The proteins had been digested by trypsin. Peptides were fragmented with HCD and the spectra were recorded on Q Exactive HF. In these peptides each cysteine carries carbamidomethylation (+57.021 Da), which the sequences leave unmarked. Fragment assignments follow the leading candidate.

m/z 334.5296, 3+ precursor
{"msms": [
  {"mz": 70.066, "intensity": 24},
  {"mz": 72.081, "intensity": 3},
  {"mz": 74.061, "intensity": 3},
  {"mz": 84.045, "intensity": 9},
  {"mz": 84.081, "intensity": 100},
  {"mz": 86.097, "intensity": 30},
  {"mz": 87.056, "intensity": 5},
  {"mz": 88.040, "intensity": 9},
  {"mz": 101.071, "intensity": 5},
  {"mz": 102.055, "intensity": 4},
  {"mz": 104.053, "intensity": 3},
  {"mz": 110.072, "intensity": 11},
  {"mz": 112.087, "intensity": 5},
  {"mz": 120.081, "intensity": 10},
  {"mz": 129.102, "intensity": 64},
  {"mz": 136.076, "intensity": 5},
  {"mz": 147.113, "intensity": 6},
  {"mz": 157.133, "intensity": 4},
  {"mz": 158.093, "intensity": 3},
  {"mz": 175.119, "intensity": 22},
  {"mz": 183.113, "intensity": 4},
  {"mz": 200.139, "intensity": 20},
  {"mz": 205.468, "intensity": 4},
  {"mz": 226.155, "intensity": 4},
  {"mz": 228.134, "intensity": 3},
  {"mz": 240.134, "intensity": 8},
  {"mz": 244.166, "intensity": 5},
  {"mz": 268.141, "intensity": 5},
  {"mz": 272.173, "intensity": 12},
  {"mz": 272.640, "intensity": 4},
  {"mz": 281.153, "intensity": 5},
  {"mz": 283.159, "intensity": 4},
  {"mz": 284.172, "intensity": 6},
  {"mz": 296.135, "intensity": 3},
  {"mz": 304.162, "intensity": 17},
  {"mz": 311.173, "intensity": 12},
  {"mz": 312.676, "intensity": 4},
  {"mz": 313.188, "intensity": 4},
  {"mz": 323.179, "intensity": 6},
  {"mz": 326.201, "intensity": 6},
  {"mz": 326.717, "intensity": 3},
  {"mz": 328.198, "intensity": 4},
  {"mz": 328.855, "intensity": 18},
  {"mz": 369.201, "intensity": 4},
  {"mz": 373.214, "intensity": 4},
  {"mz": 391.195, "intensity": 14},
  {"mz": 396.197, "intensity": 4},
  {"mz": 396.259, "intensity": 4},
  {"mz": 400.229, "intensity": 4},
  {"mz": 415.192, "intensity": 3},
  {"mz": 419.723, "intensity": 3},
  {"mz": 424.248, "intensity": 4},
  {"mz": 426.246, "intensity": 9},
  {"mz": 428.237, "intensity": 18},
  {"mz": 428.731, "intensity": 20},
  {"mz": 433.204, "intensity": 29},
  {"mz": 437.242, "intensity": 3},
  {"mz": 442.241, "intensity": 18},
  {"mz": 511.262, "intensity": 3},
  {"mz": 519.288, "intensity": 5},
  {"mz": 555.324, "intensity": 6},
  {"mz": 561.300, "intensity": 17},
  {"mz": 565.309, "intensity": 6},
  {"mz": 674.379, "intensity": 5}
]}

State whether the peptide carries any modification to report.
No modifications to list.

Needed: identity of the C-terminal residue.
Arginine (R)

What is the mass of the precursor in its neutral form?
The neutral mass is 1000.567 Da, from (m/z − 1.00728) × 3.

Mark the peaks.
175.119 (y1 +R), 304.162 (y2 +E), 433.204 (y3 +E), 561.300 (y4 +K), 281.153 (y4++), 674.379 (y5 +I), 373.214 (y6++ +A), 437.242 (y7++ +Q), 328.198 (b3 +KQA), 158.093 (y1-NH3), 415.192 (y3-H2O), 272.640 (y4-NH3++), 428.237 (y7-H2O++), 428.731 (y7-NH3++), 240.134 (b2-NH3), 120.081 (b2-H2O++), 311.173 (b3-NH3), 328.855 (prec-NH3+++), 313.188 (internal QAI), 84.045 (immonium E-H2O), 84.081 (immonium K-NH3), 86.097 (immonium L/I), 101.071 (immonium Q), 102.055 (immonium E), 112.087 (immonium R-NH3)

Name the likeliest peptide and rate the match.
KQAIKEER
Probability correct: 99%
Not ruled out: -

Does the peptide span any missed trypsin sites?
Total missed: 2 (after K1 and K5).